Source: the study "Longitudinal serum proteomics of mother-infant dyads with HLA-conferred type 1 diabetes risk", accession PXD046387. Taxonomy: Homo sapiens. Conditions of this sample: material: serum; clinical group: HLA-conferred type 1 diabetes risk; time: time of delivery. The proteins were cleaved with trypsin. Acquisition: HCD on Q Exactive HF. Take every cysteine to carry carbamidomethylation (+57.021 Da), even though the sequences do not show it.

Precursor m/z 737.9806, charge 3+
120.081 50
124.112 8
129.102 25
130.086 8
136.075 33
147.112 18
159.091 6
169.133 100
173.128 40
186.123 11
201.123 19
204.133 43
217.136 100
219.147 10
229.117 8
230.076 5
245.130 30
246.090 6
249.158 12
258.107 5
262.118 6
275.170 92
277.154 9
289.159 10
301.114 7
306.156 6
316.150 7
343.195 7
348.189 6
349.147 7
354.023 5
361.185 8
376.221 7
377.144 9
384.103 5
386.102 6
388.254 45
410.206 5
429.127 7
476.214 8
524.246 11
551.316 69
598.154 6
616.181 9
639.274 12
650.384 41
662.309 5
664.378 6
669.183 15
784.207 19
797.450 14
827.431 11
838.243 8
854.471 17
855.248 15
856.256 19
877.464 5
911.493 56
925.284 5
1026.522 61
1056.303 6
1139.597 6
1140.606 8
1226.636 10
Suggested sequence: IMNGEADAMSLDGGFVYIAGK with an iron(III) ion in place of three protons (+52.911 Da) (unlocalised)
Chance of being right: 90%
From protein: Serotransferrin (TF, P02787)
Peak assignments: y1 147.112; y2 204.133; y3 275.170; y4 388.254; y5 551.316; y6 650.384; y7 797.450; y8 854.471; y9 911.493; y10 1026.522; y11 1139.597; y12 1226.636; b2 245.130; b5 598.154; b6 669.183; b7 784.207; b8 855.248; y1-H2O 129.102; y1-NH3 130.086; y2-H2O 186.123; b10-NH3 1056.303; a2 217.136; internal SL-CO 173.128; internal SL 201.123; internal LD 229.117; internal DGG 230.076; internal MN 246.090; internal YI-CO 249.158; internal ADA 258.107; internal GGF 262.118; internal YI 277.154; internal SLD 316.150; internal YIA 348.189; internal NGE[Cation:Fe] 354.023; internal GGFV 361.185; internal VYI 376.221; internal DGGF 377.144; internal FVY 410.206; F immonium 120.081; Y immonium 136.075; y11 M+1 1140.606